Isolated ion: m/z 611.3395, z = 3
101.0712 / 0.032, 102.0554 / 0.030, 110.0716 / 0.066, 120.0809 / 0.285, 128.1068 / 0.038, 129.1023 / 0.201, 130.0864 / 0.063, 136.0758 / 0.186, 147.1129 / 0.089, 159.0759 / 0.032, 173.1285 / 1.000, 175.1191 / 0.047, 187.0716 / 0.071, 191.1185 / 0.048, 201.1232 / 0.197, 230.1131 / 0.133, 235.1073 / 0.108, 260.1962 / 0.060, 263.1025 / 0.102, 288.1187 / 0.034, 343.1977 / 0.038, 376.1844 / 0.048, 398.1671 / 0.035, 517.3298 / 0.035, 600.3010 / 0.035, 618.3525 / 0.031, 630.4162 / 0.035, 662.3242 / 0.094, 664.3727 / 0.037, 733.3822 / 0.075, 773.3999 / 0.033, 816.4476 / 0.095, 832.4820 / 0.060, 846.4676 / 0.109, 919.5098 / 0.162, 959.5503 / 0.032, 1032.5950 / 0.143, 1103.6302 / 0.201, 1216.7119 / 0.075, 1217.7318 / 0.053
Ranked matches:
1) SLGETQLALSSDLKELK (confident, 99%)
Modified residues: none | Formula: C79H138N20O29 | Calculated mass: 1830.9939 Da | Bond coverage: 10 of 16 | From protein: Cytoskeleton-associated protein 4 (Ckap4, Q8BMK4) | Protein positions: 450-466 | Neutral mass: 1830.997 Da | Stretches of unproven order: S1-L2, G3-Q6, S11-D12, K14-E15
Fragment assignments: a2 = 173.1285 | y1-H2O = 129.1023 | y10 = 1103.6302 | b2 = 201.1232 | y8 = 919.5098 | y9 = 1032.5950 | TQ internal = 230.1131 | y15++ = 816.4476 | y1 = 147.1129 | y11 = 1216.7119 | GE internal = 187.0716 | y1-NH3 = 130.0864 | y2 = 260.1962 | y7 = 832.4820 | TQL internal = 343.1977 | y12-NH3++ = 664.3727 | y5 = 630.4162 | y4 = 517.3298 | GET internal = 288.1187 | GE-CO internal = 159.0759 | imm Q = 101.0712 | imm E = 102.0554

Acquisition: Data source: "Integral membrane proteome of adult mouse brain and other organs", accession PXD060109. The sample analysed here came from Mus musculus. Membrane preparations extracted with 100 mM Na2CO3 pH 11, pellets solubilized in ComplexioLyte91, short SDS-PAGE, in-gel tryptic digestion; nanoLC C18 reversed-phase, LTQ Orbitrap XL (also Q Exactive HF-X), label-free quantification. Proteins were subjected to digestion with trypsin.